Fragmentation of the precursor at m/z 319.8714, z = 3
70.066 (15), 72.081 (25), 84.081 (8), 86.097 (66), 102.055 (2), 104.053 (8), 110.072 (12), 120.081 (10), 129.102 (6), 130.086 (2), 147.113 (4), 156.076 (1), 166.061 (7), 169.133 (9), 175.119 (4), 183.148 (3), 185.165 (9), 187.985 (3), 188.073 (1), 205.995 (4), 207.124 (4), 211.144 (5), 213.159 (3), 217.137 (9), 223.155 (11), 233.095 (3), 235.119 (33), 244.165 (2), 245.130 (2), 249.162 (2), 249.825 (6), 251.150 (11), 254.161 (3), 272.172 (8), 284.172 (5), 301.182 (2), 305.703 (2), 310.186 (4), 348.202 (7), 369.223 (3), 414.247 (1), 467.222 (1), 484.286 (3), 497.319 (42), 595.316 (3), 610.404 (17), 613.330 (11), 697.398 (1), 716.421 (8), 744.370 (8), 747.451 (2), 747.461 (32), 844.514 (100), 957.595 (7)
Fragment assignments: 70.07 = immonium P; 84.08 = immonium K-NH3; 86.10 = immonium L/I; 110.07 = immonium H; 129.10 = y1-H2O; 130.09 = y1-NH3; 147.11 = y1; 183.15 = a2; 207.12 = int PH-CO; 211.14 = b2; 223.16 = int HI-CO; 235.12 = int PH; 244.17 = y2; 249.16 = y4++; 249.83 = y6+++; 251.15 = int HI; 254.16 = int PR; 305.70 = y5++; 348.20 = b3; 414.25 = y7-NH3++; 497.32 = y4; 610.40 = y5; 747.46 = y6; 844.51 = y7; 957.60 = parent
Top hit: LPHIPRPK - secure, 99%
Elemental formula: C45H76N14O9 | Monoisotopic mass: 956.5920 Da | Precursor error: +0.4 ppm | Matched intensity: 71% | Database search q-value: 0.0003 | Residues the ladder does not order: P5-R6

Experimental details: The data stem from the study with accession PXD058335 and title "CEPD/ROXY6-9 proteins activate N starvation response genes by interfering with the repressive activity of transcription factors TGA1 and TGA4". Sample organism: Arabidopsis thaliana. Enzymatic digestion was performed using trypsin. Data acquired on Q Exactive HF. Fragments with a clear isotope pattern were recalculated as singly charged ions.